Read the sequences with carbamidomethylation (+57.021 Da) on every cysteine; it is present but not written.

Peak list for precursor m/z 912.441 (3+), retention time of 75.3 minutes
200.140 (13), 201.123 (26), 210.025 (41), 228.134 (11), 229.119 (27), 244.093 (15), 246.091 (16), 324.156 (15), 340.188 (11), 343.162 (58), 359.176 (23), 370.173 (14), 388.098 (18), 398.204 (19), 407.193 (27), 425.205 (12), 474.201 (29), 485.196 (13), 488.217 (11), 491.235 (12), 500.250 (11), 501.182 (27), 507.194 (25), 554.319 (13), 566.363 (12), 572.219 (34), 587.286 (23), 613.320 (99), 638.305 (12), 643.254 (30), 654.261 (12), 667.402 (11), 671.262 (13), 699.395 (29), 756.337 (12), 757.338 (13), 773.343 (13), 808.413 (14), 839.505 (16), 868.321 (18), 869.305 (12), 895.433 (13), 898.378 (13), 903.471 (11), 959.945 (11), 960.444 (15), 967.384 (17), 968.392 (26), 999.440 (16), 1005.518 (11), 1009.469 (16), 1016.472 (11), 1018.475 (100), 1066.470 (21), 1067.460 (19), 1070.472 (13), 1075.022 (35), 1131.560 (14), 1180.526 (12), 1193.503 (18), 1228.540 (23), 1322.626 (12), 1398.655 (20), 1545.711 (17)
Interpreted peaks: 201.123 is a2, 228.134 is internal GGL, 229.119 is b2, 343.162 is b3, 359.176 is internal NMI, 370.173 is y3, 474.201 is b4, 485.196 is y4, 488.217 is internal ENMI, 491.235 is internal PAQGH, 587.286 is b5, 638.305 is internal PAQGHF, 671.262 is y6, 898.378 is y9, 999.440 is y10, 1009.469 is y21-H2O++, 1018.475 is y21++, 1070.472 is y11, 1075.022 is y22++, 1131.560 is y23++, 1228.540 is y13, 1398.655 is y15, 1545.711 is y16
Likeliest peptide: VENMIIPAQGHFGISAATGGLADDHDV (very strong)
Mods: none
Intensity explained: 41%
Bonds covered: 14 of 26
Protein match: Protein ERGIC-53 (LMAN1, P49257)
Protein positions: 233-259
Protein's organism: Homo sapiens

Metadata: The biological material was derived from Homo sapiens. Conditions of this sample: material: lung tissue; clinical group: lung adenocarcinoma tumor; method: nanoLC-MS/MS, Q Exactive Plus, data-dependent, label-free. The peptide ions were fragmented by HCD.